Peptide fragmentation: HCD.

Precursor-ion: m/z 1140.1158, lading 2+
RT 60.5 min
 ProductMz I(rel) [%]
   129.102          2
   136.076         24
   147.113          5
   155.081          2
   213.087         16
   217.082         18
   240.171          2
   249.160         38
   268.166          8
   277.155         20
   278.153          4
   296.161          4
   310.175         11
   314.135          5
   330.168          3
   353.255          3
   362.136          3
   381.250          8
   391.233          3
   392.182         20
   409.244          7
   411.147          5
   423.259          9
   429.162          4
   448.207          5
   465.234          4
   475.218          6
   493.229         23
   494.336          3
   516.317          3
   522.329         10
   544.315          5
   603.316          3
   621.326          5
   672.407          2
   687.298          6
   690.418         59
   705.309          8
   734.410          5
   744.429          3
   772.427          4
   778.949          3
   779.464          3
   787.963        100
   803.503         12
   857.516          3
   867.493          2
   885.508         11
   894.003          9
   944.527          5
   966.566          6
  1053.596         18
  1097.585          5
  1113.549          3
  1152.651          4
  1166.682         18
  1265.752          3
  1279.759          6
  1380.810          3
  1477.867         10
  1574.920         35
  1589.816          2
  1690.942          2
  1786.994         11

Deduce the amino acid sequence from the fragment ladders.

A precursor at m/z 1140.1158 with charge 2+ means a neutral mass of 2278.217 Da.

Reading from the C-terminal end, the y series starts at water plus a proton (19.018):
y1 147.113: +128.095 = K
y2 310.175: +163.062 = Y
y3 423.259: +113.084 = L/I
y ion 690.418: +267.159 = an unassigned stretch
y ion 803.503: +113.085 = L/I
y ion 966.566: +163.063 = Y
y ion 1053.596: +87.030 = S
y ion 1166.682: +113.086 = L/I
y ion 1279.759: +113.077 = L/I
y ion 1380.810: +101.051 = T
y ion 1477.867: +97.057 = P
y ion 1574.920: +97.053 = P
y ion 1786.994: +212.074 = possibly D + P (order not shown)
Mass difference, last y ion to MH+: 492.23 = an unassigned stretch

b ladder from the N-terminus, baseline proton = 1.007:
b2 277.155: +276.148 = possibly L/I + Y (order not shown)
b3 392.182: +115.027 = D
b4 493.229: +101.047 = T
b6 705.309: +212.080 = possibly D + P (order not shown)
b ion 1113.549: +408.240 = an unassigned stretch
b ion 1589.816: +476.267 = an unassigned stretch

What the steps support is (276.148 Da)DT(212.080 Da)PPTLLSYL(267.159 Da)LYK; they leave the rest open. L is written for L/I.

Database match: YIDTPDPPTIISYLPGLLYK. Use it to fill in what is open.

Gap 276.148 -> YI (276.147)
Gap 212.080 -> PD (212.080)
Gap 267.159 -> PGL (267.158)
Its calculated mass is 2278.214 Da, and the precursor gives 2278.217.

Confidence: very high, 99%
Assigned peaks:
mz,ion
147.113,y1+ +K
310.175,y2+ +Y
423.259,y3+ +L
690.418,y6+ +PGL
803.503,y7+ +L
966.566,y8+ +Y
1053.596,y9+ +S
1166.682,y10+ +I
1279.759,y11+ +I
1380.810,y12+ +T
1477.867,y13+ +P
1574.920,y14+ +P
787.963,y14++
1786.994,y16+ +PD
894.003,y16++
944.527,y17++ +T
277.155,b2+ +YI
392.182,b3+ +D
493.229,b4+ +T
705.309,b6+ +PD
1113.549,b10+
1589.816,b14+
129.102,y1-H2O+
475.218,b4-H2O+
687.298,b6-H2O+
249.160,a2+
465.234,a4+
155.081,internal PG
213.087,internal PD
217.082,internal DT
268.166,internal LPG
296.161,internal PPT
314.135,internal DTP
330.168,internal IDT
381.250,internal LPGL
409.244,internal PPTI
429.162,internal DTPD
522.329,internal PPTII
544.315,internal PGLLY
621.326,internal PDPPTI
136.076,Imm-Y